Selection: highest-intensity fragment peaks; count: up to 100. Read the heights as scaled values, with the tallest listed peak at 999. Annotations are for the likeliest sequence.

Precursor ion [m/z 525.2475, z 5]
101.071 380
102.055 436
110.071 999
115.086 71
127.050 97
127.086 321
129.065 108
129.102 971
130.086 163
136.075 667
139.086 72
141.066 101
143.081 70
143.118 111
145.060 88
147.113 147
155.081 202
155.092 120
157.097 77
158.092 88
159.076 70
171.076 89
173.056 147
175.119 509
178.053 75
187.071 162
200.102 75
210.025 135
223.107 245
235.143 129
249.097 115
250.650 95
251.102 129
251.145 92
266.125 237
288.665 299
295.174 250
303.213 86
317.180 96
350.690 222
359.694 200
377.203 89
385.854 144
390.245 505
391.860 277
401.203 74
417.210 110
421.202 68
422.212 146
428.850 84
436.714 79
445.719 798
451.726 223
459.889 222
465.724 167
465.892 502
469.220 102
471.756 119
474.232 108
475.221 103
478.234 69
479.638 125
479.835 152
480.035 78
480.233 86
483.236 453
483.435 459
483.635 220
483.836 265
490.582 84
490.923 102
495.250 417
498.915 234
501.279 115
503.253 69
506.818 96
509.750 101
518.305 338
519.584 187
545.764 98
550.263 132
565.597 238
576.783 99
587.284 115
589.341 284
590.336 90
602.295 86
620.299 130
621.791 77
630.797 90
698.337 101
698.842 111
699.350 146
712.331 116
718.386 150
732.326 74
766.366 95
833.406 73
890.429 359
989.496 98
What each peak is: y1 +R = 175.119; y2 +K = 303.213; y3 +S = 390.245; y4 +Q = 518.305; y5 +A = 589.341; y5^2 = 295.174; y6 +E = 718.386; y6^2 = 359.694; y7 +D = 833.406; y7^2 = 417.210; y8 +G = 890.429; y8^2 = 445.719; y9 +V = 989.496; y9^2 = 495.250; y10^2 +Y = 576.783; y1-NH3 = 158.092; y4-NH3 = 501.279; y4-H2O^2 = 250.650; y4-NH3^2 = 251.145; y6-H2O^2 = 350.690; y8-H2O^2 = 436.714; Imm-Q = 101.071; Imm-E = 102.055; Imm-H = 110.071; Imm-Y = 136.075
Possible identities:
  [Acetyl]-HQGVMVGMGQKDC[Carbamidomethyl]YVGDEAQSKR | 0.85
  HQGVMVGMGQK[Acetyl]DC[Carbamidomethyl]YVGDEAQSKR | 0.05
The fragments leave the site open.
Elemental formula: C107H172N34O37S3
Error: +8.6 ppm
Cleavages seen: 10 of 22
Source protein: Beta-actin-like protein 2 (ACTBL2, Q562R1)
Position in protein: 41-63
Measured neutral mass: 2621.201 Da

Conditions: The biological source of the sample is Homo sapiens. Recorded for this sample: material: colon tumor tissue (formalin-fixed paraffin-embedded); clinical group: colon cancer; extract: tryptic peptides; method: RPLC data-dependent acquisition HCD, Q Exactive. Peptides were generated by digestion with trypsin. Fragmentation: HCD.